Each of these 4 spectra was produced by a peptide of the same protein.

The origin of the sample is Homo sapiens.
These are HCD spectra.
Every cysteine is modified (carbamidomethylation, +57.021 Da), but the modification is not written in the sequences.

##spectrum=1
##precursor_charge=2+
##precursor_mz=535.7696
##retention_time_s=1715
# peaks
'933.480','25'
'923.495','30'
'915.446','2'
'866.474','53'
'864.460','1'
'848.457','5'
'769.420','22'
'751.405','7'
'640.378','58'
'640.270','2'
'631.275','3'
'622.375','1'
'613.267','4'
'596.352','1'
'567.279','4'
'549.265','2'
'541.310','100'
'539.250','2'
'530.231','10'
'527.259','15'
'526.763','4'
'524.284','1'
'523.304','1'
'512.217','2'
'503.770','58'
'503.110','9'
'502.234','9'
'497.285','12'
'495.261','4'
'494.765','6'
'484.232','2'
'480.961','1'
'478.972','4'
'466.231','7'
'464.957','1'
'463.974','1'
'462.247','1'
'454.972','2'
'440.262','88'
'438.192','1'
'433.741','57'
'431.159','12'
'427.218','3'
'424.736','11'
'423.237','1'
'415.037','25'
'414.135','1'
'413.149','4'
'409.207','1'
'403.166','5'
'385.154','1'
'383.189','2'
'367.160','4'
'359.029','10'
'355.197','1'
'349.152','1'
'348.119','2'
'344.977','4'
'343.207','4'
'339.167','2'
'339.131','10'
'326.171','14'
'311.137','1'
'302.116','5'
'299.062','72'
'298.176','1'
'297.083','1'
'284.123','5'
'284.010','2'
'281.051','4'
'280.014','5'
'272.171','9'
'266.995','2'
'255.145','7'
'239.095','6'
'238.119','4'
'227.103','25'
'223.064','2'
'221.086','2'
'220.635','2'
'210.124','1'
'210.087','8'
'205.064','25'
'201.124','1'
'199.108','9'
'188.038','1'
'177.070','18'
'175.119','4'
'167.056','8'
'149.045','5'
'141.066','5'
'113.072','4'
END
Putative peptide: M[Oxidation]GPEVTPAPR
Match probability: 99%
Fragment ions:
| m/z | ion |
|---|---|
| 175.119 | y1 |
| 272.171 | y2 |
| 343.207 | y3 |
| 440.262 | y4 |
| 541.310 | y5 |
| 640.378 | y6 |
| 769.420 | y7 |
| 866.474 | y8 |
| 433.741 | y8^2+ |
| 923.495 | y9 |
| 462.247 | y9^2+ |
| 205.064 | b2 |
| 302.116 | b3 |
| 431.159 | b4 |
| 530.231 | b5 |
| 631.275 | b6 |
| 255.145 | y2-17 |
| 423.237 | y4-17 |
| 523.304 | y5-18 |
| 524.284 | y5-17 |
| 751.405 | y7-18 |
| 848.457 | y8-18 |
| 424.736 | y8-18^2+ |
| 141.066 | b2-64 |
| 238.119 | b3-64 |
| 367.160 | b4-64 |
| 413.149 | b4-18 |
| 466.231 | b5-64 |
| 512.217 | b5-18 |
| 567.279 | b6-64 |
| 613.267 | b6-18 |
| 177.070 | a2 |
| 403.166 | a4 |
| 502.234 | a5 |
| 503.770 | prec-64^2+ |
| 526.763 | prec-18^2+ |
| 527.259 | prec-17^2+ |
| 199.108 | TP internal |
| 201.124 | VT internal |
| 227.103 | PE internal |
| 284.123 | GPE internal |
| 298.176 | VTP internal |
| 326.171 | PEV internal |
| 427.218 | PEVT internal |

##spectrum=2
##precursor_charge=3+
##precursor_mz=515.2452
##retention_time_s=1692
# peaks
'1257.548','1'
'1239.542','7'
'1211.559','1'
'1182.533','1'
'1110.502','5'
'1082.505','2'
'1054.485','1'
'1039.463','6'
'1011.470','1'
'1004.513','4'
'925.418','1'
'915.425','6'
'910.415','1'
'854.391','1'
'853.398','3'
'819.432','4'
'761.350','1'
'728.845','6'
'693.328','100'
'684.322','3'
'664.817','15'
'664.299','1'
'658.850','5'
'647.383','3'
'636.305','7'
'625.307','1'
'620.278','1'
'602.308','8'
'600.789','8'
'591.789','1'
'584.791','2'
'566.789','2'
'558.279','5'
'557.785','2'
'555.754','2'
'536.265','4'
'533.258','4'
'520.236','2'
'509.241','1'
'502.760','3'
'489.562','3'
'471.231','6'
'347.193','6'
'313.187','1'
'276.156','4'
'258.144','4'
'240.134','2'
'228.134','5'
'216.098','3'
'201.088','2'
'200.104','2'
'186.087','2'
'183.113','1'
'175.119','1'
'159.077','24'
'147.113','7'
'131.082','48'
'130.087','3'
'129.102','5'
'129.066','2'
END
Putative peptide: SAGGAERPGPMGEAEK
Match probability: 99%
Fragment ions:
| m/z | ion |
|---|---|
| 147.113 | y1 |
| 276.156 | y2 |
| 347.193 | y3 |
| 533.258 | y5 |
| 664.299 | y6 |
| 761.350 | y7 |
| 915.425 | y9 |
| 536.265 | y10^2+ |
| 600.789 | y11^2+ |
| 636.305 | y12^2+ |
| 664.817 | y13^2+ |
| 693.328 | y14^2+ |
| 728.845 | y15^2+ |
| 159.077 | b2 |
| 216.098 | b3 |
| 1011.470 | b11 |
| 129.102 | y1-18 |
| 130.087 | y1-17 |
| 258.144 | y2-18 |
| 684.322 | y14-18^2+ |
| 131.082 | a2 |
| 509.241 | prec-18^3+ |
| 129.066 | AG internal |
| 186.087 | AGG internal |
| 201.088 | AE internal |

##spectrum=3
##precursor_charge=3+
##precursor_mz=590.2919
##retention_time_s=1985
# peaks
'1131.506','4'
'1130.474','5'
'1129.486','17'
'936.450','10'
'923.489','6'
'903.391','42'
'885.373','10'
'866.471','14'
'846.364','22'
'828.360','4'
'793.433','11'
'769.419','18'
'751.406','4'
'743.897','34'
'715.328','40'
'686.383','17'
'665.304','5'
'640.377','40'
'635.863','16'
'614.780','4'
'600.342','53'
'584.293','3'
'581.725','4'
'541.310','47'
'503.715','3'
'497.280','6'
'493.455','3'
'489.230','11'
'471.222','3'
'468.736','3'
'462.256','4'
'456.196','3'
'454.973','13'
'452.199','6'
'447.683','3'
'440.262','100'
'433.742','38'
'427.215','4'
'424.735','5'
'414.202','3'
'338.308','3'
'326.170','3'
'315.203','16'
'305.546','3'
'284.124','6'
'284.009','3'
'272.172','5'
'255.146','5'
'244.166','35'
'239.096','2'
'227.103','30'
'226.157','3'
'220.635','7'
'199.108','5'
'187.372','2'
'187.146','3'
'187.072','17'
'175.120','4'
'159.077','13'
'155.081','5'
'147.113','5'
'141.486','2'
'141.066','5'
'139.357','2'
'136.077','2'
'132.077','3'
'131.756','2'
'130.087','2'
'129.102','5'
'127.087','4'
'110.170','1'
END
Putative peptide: KGSESPEMGPEVTPAPR
Match probability: 99%
Fragment ions:
| m/z | ion |
|---|---|
| 175.120 | y1 |
| 272.172 | y2 |
| 440.262 | y4 |
| 220.635 | y4^2+ |
| 541.310 | y5 |
| 640.377 | y6 |
| 769.419 | y7 |
| 866.471 | y8 |
| 433.742 | y8^2+ |
| 923.489 | y9 |
| 462.256 | y9^2+ |
| 489.230 | b5 |
| 715.328 | b7 |
| 846.364 | b8 |
| 903.391 | b9 |
| 452.199 | b9^2+ |
| 1129.486 | b11 |
| 614.780 | b12^2+ |
| 665.304 | b13^2+ |
| 751.406 | y7-18 |
| 424.735 | y8-18^2+ |
| 255.146 | b3-18 |
| 471.222 | b5-18 |
| 828.360 | b8-18 |
| 885.373 | b9-18 |
| 584.293 | prec-18^3+ |
| 127.087 | GP-28 internal |
| 155.081 | GP internal |
| 199.108 | TP internal |
| 227.103 | PE internal |
| 284.124 | GPE internal |
| 326.170 | PEV internal |

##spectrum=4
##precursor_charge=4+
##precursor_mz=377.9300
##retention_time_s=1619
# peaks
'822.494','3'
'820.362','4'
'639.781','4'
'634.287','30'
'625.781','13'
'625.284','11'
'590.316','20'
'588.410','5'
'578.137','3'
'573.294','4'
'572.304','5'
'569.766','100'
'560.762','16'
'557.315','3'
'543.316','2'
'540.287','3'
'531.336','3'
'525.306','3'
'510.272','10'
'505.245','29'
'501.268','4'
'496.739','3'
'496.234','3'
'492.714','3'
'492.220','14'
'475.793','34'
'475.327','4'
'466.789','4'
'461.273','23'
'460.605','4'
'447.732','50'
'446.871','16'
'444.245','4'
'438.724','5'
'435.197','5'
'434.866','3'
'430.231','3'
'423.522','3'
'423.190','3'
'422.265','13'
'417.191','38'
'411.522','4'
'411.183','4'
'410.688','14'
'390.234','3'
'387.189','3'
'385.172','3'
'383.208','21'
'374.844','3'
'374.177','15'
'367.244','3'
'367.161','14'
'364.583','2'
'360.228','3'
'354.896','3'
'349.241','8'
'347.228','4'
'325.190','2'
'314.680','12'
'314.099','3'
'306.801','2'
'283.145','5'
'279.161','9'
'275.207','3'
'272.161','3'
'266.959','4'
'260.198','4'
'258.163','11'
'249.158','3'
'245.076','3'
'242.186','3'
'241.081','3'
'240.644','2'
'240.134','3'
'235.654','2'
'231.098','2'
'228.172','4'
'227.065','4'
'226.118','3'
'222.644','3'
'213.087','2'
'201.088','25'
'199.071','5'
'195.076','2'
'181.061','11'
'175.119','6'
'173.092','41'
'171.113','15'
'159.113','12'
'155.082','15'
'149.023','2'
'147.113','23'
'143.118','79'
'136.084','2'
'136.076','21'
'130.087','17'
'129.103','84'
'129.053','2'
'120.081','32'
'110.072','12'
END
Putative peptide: GLAEEDEHAPRER
Match probability: 90%
Fragment ions:
| m/z | ion |
|---|---|
| 175.119 | y1 |
| 557.315 | y4 |
| 279.161 | y4^2+ |
| 314.680 | y5^2+ |
| 383.208 | y6^2+ |
| 447.732 | y7^2+ |
| 505.245 | y8^2+ |
| 569.766 | y9^2+ |
| 634.287 | y10^2+ |
| 423.190 | y10^3+ |
| 446.871 | y11^3+ |
| 171.113 | b2 |
| 540.287 | y4-17 |
| 438.724 | y7-18^2+ |
| 496.234 | y8-18^2+ |
| 560.762 | y9-18^2+ |
| 625.284 | y10-18^2+ |
| 625.781 | y10-17^2+ |
| 143.118 | a2 |
| 435.197 | EHAP internal |
| 110.072 | immonium H |
| 423.522 | y10^3+ isotope |
| 496.739 | y8-18^2+ isotope |

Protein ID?
DNA-binding protein RFX5 (RFX5, P48382).

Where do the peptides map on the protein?
KGSESPEMGPEVTPAPR (181-197), MGPEVTPAPR (188-197), GLAEEDEHAPRER (250-262), SAGGAERPGPMGEAEK (511-526).

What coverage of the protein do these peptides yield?
Residues covered: 46; residues in the protein: 616; coverage: 7%.